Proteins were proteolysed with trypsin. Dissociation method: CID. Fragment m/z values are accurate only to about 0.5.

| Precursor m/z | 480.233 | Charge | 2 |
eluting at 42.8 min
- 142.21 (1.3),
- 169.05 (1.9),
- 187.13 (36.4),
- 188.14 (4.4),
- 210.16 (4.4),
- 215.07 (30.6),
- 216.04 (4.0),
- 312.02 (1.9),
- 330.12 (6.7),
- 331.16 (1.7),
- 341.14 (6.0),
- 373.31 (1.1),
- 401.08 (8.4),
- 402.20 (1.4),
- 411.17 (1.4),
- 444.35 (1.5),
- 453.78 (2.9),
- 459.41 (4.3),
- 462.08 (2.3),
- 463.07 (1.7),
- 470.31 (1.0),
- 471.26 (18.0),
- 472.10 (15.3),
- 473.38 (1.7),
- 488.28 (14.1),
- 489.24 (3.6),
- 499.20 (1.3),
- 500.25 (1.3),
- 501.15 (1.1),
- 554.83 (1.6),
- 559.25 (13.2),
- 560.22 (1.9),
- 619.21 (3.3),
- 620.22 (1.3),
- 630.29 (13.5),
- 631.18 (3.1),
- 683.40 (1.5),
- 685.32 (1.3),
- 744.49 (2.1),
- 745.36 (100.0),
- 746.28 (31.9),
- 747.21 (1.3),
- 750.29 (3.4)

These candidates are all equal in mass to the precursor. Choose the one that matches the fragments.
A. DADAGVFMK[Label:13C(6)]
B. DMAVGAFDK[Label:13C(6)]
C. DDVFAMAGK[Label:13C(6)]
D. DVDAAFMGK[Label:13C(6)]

Option D: DVDAAFMGK[Label:13C(6)]. Count of matched b and y ions: 3 for A, 0 for B, 4 for C and 13 for D.

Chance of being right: 0.99
Marked peaks: {"a2": 187.13, "y2": 210.16, "b2": 215.07, "b3": 330.12, "y3": 341.14, "b4": 401.08, "b4 isotope": 402.20, "prec-H2O++": 471.26, "y4": 488.28, "y4 isotope": 489.24, "y5": 559.25, "y5 isotope": 560.22, "b6": 619.21, "b6 isotope": 620.22, "y6": 630.29, "y6 isotope": 631.18, "y7": 745.36, "y7 isotope": 746.28, "b7": 750.29}